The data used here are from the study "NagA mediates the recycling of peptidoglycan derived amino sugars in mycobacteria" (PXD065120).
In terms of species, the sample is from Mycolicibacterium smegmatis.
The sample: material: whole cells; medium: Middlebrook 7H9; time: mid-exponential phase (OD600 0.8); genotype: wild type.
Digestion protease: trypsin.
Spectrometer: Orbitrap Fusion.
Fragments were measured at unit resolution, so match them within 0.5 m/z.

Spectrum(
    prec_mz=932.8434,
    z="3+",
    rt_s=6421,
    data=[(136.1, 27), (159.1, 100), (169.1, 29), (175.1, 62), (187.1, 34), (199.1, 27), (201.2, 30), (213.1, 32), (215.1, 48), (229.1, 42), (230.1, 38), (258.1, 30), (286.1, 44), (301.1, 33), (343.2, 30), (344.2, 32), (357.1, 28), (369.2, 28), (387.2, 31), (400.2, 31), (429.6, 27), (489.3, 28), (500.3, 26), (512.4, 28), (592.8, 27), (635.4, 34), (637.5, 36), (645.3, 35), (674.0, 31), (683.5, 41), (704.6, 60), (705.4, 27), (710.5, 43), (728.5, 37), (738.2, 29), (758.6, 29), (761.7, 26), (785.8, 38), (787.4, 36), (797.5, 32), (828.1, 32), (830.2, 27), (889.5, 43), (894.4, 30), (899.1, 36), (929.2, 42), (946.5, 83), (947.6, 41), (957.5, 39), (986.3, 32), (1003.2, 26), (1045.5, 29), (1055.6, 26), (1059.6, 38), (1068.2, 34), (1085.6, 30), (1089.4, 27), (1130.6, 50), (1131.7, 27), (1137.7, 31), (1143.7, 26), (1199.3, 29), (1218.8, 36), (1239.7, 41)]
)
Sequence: SAAAVDLWADRLGGAVLAIGNAPTALFR [0.90]
Elemental formula: C126H202N36O36; Error: +0.0 ppm; Share of listed intensity explained: 30%; Bonds covered: 11 of 27; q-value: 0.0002; From protein: Precorrin-8X methylmutase (MSMEG_3872, A0QZ25); Residues: 115-142; Organism: Mycolicibacterium smegmatis; Order not shown by the fragments: S1-A4, L7-D10, R11-L12, G13-L17, N21-A22, P23-F27
Peak assignments:
- 175.1: y1
- 258.1: b6++
- 301.1: b4
- 400.2: b5
- 489.3: y4-NH3
- 635.4: b12++
- 704.6: y6
- 705.4: y6 isotope
- 761.7: y22+++
- 889.5: y8
- 899.1: y18++
- 946.5: y9
- 947.6: y9 isotope
- 1059.6: y10
- 1130.6: y11
- 1131.7: y11 isotope
- 1199.3: y23++